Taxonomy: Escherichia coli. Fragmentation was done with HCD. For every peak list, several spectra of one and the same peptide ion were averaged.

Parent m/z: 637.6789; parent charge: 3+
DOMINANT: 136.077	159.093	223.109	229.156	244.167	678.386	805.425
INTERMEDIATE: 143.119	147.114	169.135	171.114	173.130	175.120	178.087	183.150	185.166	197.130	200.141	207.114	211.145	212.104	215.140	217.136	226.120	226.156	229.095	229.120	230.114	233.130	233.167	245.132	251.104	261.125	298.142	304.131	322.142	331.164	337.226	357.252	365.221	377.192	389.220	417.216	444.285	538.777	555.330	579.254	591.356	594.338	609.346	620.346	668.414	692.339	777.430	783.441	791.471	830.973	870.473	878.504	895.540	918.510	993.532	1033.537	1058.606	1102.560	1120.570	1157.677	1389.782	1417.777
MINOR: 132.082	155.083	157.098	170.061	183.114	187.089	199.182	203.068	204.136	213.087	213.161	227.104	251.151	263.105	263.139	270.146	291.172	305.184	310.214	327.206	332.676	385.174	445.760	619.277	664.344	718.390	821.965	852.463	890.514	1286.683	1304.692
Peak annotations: {"imm(Y)": 136.08, "y1": 147.11, "internal IP-CO": 183.15, "internal DS": 203.07, "internal IP": 211.15, "a2": 223.11, "y2-H2O": 226.16, "internal ID": 229.12, "y2": 244.17, "b2": 251.10, "internal SFS-H2O": 304.13, "internal SFS": 322.14, "y3": 357.25, "y4": 444.29, "b5": 579.25, "y5": 591.36, "a6": 664.34, "y6": 678.39, "b6": 692.34, "a7": 777.43, "y7": 791.47, "b7": 805.43, "y15-H2O^2": 821.97, "y15^2": 830.97, "y8": 878.50, "a8": 890.51, "b8": 918.51, "y9": 993.53, "b9": 1033.54, "b10-H2O": 1102.56, "b10": 1120.57}
Shortlist:
1) SYGDRLLIDSLSFSIPK (confidence 99%)
Elemental formula: C87H139N21O27
Bond coverage: 13 of 16